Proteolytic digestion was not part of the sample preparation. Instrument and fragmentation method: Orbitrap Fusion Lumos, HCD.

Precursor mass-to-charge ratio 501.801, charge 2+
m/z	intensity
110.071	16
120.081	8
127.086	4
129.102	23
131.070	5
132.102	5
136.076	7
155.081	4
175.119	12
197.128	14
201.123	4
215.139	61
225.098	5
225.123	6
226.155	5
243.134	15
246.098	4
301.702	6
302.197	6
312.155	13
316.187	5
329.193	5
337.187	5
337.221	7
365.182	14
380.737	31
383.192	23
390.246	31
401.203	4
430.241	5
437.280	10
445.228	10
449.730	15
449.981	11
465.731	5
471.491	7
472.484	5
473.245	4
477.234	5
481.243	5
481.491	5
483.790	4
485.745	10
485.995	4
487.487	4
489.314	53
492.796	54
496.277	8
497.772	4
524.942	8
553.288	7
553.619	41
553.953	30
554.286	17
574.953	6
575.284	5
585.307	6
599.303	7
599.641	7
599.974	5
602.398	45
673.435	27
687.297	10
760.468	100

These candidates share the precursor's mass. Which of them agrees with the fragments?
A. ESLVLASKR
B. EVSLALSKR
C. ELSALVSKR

It's C: ELSALVSKR. The matched b and y ions number 5 for A, 3 for B and 12 for C.

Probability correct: 0.99
Marked peaks: y7 760.468, a2 215.139, p-H2O++ 492.796, y4 489.314, y5 602.398, y3 390.246, y7++ 380.737, y6 673.435, b4-H2O 383.192, b2 243.134, b3-H2O 312.155, y1 175.119, y8++ 437.280, b5-H2O 496.277, y6++ 337.221, y5++ 301.702, b2-H2O 225.123, b4 401.203, int LS 201.123